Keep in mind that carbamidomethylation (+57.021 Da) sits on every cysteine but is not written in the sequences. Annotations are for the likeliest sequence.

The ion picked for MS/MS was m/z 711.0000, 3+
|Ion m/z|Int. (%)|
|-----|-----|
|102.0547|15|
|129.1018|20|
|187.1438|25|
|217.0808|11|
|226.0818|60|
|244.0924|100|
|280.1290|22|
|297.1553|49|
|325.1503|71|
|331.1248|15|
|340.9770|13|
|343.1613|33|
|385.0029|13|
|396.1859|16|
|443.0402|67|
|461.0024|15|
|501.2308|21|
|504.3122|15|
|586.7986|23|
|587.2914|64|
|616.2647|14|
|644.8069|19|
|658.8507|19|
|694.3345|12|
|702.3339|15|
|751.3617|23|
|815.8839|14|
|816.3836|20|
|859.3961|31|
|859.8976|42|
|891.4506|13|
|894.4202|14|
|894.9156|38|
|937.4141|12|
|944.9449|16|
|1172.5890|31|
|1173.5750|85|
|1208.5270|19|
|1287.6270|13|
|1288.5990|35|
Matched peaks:
m/z 504.3122: y(4)
m/z 891.4506: y(7)
m/z 1173.5750: y(10)
m/z 587.2914: y(10)++
m/z 1288.5990: y(11)
m/z 644.8069: y(11)++
m/z 694.3345: y(12)++
m/z 751.3617: y(13)++
m/z 815.8839: y(14)++
m/z 859.3961: y(15)++
m/z 894.9156: y(16)++
m/z 244.0924: b(2)
m/z 343.1613: b(3)
m/z 501.2308: b(5)
m/z 129.1018: y(1)-H2O
m/z 226.0818: b(2)-H2O
m/z 325.1503: b(3)-H2O
m/z 396.1859: b(4)-H2O
m/z 102.0547: a(1)
m/z 217.0808: SE internal
m/z 331.1248: SEN internal
m/z 816.3836: y(14)++ iso1
m/z 859.8976: y(15)++ iso1
Rank 1: ENVASENVDPNAEQ(+0.98)ETQKK, 80%; else ENVASENVDPN(+0.98)AEQETQKK, 10%

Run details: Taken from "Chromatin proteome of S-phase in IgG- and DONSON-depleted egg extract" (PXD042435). The sample derives from Xenopus laevis. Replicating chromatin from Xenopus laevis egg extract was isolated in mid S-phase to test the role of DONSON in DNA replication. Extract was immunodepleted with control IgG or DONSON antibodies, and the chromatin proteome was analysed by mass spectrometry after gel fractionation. The sample: material: egg extract replicating chromatin; fraction: band 09. Digestion enzyme: trypsin. Measurements were performed with Orbitrap Fusion Lumos as the instrument.